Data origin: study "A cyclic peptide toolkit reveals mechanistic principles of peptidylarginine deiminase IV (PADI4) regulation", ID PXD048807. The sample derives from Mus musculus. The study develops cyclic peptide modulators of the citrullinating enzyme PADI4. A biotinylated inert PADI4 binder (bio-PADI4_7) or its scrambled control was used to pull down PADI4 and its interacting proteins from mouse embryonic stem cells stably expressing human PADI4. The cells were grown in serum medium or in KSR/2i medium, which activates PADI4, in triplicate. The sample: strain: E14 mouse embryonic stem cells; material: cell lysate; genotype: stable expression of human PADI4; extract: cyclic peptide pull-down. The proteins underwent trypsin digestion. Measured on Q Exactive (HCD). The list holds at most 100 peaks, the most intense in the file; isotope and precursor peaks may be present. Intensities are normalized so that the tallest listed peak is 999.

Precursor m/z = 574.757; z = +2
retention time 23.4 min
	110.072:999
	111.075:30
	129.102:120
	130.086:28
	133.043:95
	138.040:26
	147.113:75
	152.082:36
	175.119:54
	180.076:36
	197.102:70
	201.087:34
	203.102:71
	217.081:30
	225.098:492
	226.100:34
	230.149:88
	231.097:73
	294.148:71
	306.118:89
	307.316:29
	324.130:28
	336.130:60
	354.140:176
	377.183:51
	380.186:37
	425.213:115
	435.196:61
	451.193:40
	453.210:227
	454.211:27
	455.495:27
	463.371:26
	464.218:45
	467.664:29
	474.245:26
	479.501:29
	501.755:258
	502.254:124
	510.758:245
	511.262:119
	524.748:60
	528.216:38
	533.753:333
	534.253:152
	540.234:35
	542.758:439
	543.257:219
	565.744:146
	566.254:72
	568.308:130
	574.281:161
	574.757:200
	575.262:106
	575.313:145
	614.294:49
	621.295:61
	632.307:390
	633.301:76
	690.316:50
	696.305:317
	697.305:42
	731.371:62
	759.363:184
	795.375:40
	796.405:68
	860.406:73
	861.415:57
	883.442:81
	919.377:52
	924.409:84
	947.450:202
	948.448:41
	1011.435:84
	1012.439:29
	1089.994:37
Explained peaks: 147.11 y1 +K; 294.15 y2 +M(ox); 528.22 y4 +SM(ox); 696.31 y6 +PA; 795.38 y7 +V; 924.41 y8 +E; 1011.44 y9 +S; 225.10 b2 +HS; 354.14 b3 +E; 453.21 b4 +V; 621.30 b6 +PA; 129.10 y1-H2O; 130.09 y1-NH3; 230.15 y2-CH4SO; 377.18 y3-CH4SO; 464.22 y4-CH4SO; 632.31 y6-CH4SO; 731.37 y7-CH4SO; 947.45 y9-CH4SO; 336.13 b3-H2O; 435.20 b4-H2O; 690.32 b7-H2O; 197.10 a2; 425.21 a4; 542.76 precursor-CH4SO(2+); 565.74 precursor-H2O(2+); 574.76 precursor(2+); 217.08 int. SE; 110.07 imm H; 111.08 imm H+i; 226.10 b2+i; 454.21 b4+i; 543.26 precursor-CH4SO(2+)+i; 575.26 precursor(2+)+i; 697.31 y6+i; 948.45 y9-CH4SO+i; 1012.44 y9+i
Interpretation: HSEVPASM(ox)M(ox)K (prob. 0.99)
Monoisotopic mass: 1147.5002 Da
Order not fixed by the main ion series: P5-A6, S7-M8